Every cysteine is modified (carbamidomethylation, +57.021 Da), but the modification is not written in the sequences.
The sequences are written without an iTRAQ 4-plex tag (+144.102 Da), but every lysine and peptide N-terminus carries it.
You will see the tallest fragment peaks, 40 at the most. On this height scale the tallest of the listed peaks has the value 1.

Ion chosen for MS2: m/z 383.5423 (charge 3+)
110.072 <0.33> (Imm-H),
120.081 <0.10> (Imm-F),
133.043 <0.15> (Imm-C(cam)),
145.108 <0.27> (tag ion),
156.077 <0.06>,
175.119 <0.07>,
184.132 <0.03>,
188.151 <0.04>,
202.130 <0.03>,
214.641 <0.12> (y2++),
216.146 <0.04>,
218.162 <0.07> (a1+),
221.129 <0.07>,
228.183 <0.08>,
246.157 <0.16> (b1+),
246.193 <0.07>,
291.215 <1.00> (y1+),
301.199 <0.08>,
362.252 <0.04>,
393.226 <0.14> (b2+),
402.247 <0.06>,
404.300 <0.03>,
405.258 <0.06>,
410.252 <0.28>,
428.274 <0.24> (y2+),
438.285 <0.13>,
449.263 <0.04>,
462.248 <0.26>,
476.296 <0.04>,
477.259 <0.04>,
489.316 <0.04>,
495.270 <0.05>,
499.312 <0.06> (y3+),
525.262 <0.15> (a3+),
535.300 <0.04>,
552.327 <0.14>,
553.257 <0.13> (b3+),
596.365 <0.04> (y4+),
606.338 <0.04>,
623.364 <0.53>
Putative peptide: TFCPAHK
Chance of being right: 99%
PTMs: only the fixed ones
Formula: C46[13C]6H81N13[15N]2O12S
Monoisotopic mass: 1147.6052 Da
Precursor mass error: -0.1 ppm
Backbone bonds with an ion: 6 of 6
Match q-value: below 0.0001
Protein's organism: Mus musculus
Order not shown by the fragments: none

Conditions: The sample was obtained from Mus musculus. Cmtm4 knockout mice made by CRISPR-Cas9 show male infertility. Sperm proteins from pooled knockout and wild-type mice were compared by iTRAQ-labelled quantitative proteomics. Sample conditions: material: sperm; itraq mix: Cmtm4 knockout and wild type. Digest: trypsin. Acquisition instrument: Q Exactive.